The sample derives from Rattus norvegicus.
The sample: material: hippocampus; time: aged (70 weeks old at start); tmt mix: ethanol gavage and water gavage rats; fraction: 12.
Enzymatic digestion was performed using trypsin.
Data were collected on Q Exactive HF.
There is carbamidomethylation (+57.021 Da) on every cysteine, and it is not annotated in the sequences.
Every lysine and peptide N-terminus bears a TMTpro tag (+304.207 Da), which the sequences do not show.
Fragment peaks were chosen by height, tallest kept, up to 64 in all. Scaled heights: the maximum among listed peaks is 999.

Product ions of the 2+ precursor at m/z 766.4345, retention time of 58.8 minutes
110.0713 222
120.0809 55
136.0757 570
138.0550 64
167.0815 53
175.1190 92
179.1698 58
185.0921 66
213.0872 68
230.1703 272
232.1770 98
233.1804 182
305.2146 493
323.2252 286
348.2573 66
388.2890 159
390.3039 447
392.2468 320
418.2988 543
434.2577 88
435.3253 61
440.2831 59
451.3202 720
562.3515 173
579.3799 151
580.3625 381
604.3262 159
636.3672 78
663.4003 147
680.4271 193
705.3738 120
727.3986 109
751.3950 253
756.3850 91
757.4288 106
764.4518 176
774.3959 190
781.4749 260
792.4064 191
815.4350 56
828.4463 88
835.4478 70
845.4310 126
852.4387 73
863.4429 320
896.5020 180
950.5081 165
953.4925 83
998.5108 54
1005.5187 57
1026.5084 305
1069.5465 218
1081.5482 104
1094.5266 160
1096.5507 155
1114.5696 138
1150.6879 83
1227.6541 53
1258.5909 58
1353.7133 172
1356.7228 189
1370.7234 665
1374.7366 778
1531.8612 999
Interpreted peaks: 305.21 whole tag, 390.30 a1, 418.30 b1, 451.32 y1, 562.35 y2-NH3, 579.38 y2, 636.37 b2, 663.40 y3-NH3, 680.43 y3, 751.40 b3, 757.43 p-H2O++, 764.45 y4-NH3, 781.47 y4, 852.44 b4, 896.50 y5, 953.49 b5, 1081.55 b6, 1096.55 y6-H2O, 1114.57 y6, 1531.86 p
Putative IDs:
* IW(+31.99)DTTQK - probable
PTMs: dioxidation on W2
Molecular formula: C56[13C]14H112N12[15N]4O21
Error: +0.4 ppm
Intensity explained: 42%
Bonds covered: 6 of 6
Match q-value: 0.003
Organism: Rattus norvegicus
Precursor neutral mass: 1530.854 Da
Order not fixed by the main ion series: none